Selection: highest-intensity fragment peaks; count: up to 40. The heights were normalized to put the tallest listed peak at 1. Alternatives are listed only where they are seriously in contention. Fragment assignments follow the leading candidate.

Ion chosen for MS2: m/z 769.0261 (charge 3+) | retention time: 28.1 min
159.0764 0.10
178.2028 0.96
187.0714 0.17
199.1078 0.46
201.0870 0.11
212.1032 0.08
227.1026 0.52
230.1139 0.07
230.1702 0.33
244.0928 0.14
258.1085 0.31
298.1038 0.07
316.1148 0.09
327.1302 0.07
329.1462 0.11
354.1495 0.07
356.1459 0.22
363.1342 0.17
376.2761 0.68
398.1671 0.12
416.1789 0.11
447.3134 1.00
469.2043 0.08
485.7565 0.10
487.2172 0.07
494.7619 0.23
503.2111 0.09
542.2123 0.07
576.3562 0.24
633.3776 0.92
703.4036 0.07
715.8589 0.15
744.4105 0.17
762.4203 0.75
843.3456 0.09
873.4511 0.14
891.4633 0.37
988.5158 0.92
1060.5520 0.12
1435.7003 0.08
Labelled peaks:
y1 +K[TMT6plex] 376.2761
y2 +A 447.3134
y3 +E 576.3562
y4 +G 633.3776
y5 +E 762.4203
y6 +E 891.4633
y7 +P 988.5158
y7²⁺ 494.7619
b3 +AGE 258.1085
b4 +A 329.1462
b5 +S 416.1789
b6 +A 487.2172
y5-H2O 744.4105
y6-H2O 873.4511
y7-H2O²⁺ 485.7565
b5-H2O 398.1671
b6-H2O 469.2043
b10-H2O 843.3456
a3 230.1139
int(AS) 159.0764
int(GE) 187.0714
int(PE-CO) 199.1078
int(EA) 201.0870
int(PE) 227.1026
int(ADG) 244.0928
int(EEG-H2O) 298.1038
int(EEG) 316.1148
int(PEE) 356.1459
int(PEEGE) 542.2123
whole tag 230.1702
First choice: AGEASAESTGAADGAAPEEGEAK[TMT6plex] (0.99)
Modifications: a TMT 6/10/11-plex tag on K23; Precursor mass error: +0.4 ppm; Explained intensity: 82%; Bond coverage: 11 of 22; Protein: Brain acid soluble protein 1 (Basp1, Q91XV3)

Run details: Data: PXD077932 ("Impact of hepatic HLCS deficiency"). The sample was prepared from Mus musculus. Experimental condition: run type: fraction series; material: liver; genotype: Hlcs floxed; time: 24 h fasted; tmt mix: eGFP-injected control and iCre-injected Hlcs liver knockout; fraction: 5. For digestion, trypsin was used. Fragment spectra were generated by HCD and measured on Orbitrap Fusion Lumos.